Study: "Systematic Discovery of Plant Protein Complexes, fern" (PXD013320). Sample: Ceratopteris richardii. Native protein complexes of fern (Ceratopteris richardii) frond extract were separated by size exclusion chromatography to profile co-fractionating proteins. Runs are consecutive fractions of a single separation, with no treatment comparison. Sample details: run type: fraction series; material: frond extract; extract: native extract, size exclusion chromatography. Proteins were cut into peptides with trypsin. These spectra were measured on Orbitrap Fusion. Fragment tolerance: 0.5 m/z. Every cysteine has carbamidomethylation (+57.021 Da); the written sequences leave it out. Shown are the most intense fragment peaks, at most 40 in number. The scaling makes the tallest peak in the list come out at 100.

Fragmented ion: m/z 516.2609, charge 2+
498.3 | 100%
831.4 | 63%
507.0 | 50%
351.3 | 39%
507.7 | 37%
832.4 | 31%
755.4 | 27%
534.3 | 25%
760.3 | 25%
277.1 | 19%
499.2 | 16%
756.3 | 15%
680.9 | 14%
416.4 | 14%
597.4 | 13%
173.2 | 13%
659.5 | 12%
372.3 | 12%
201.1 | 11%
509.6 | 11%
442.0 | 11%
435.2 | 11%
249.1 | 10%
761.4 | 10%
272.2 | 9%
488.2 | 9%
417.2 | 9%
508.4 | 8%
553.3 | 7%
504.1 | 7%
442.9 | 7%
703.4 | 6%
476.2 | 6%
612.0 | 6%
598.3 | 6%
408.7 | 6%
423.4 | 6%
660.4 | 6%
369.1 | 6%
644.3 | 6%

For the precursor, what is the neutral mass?
(m/z − 1.00728) × 2 = 1030.507 Da.

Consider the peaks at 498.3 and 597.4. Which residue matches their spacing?
The observed gap, 99.1, agrees with the residue mass of valine (V), 99.1.

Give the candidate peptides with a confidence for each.
1) FEGTVPEPR [99%]

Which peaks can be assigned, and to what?
ion	m/z
a2	249.1
y2	272.2
b2	277.1
b4	435.2
y4	498.3
y4+i	499.2
p-H2O(2+)	507.0
b5	534.3
y5	597.4
y5+i	598.3
y7	755.4
y7+i	756.3
b7	760.3
b7+i	761.4